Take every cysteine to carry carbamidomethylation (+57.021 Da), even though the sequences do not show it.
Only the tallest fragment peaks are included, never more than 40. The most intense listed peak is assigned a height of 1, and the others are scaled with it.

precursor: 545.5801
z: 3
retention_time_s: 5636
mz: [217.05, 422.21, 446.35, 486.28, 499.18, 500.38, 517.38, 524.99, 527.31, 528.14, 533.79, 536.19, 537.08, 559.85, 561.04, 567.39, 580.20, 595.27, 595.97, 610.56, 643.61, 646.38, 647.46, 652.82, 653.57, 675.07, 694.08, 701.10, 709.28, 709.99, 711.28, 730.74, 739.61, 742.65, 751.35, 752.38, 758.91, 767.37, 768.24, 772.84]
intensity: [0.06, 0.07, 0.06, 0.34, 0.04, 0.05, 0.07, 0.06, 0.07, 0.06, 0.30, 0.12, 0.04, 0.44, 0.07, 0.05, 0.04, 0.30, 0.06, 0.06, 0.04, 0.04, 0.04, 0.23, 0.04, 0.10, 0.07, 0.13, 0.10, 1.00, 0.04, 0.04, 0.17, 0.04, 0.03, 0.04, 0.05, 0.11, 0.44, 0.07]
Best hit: TDNDAFGAYLHMGGR[Label:13C(6)15N(4)] [very high]
Mods: a heavy SILAC label on R15
Molecular formula: C63[13C]6H101N17[15N]4O23S
Share of listed intensity explained: 49%
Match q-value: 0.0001
From protein: Elongation factor Ts (tsf, A6QGF7)
Order not fixed by the main ion series: G7-L10, H11-R15
Fragment ions:
m/z 446.35: b4
m/z 486.28: y9++
m/z 500.38: b5-NH3
m/z 517.38: b5
m/z 559.85: y10++
m/z 567.39: y5
m/z 646.38: b6-H2O
m/z 652.82: y12++
m/z 701.10: y13-H2O++
m/z 709.99: y13++
m/z 767.37: y14++

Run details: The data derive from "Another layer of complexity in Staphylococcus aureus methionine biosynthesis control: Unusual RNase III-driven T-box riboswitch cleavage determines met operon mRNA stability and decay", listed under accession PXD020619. Sample organism: Staphylococcus aureus subsp. aureus str. Newman. The digest was prepared with trypsin. Peptides were fragmented with CID. The fragment scans are low resolution (about ±0.5 m/z).